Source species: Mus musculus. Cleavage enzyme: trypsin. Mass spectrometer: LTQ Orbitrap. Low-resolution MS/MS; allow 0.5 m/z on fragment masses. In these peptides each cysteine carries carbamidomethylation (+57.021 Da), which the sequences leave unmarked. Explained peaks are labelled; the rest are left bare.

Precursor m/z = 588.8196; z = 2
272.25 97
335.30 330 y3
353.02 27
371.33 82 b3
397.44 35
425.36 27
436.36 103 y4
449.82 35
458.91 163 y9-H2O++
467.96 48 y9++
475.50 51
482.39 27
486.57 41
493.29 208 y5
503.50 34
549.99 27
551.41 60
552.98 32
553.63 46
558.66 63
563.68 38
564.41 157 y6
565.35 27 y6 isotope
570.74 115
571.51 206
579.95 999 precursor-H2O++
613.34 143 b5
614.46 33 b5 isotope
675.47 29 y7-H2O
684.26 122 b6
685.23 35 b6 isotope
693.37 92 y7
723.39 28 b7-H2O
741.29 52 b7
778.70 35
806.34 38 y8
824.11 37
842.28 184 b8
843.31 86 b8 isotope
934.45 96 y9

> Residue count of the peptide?
The peptide has 11 residues.

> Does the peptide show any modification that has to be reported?
Yes - a heavy SILAC label on R11.

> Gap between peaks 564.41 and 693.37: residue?
Delta = 128.96; match: glutamate (E) (residue mass 129.04).

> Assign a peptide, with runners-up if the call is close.
IEQIEAGTPGR[Label:13C(6)]
Est. probability: 0.99

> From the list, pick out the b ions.
b3, b5, b6, b7 and b8.

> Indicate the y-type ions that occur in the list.
y3, y4, y5, y6, y7, y8 and y9.

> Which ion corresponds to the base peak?
At m/z 579.95: precursor-H2O++, corresponding to the whole peptide after loss of water.

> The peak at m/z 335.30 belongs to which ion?
At m/z 335.30 the ion is y3, which denotes the last 3 residues (PGR), charge 1+.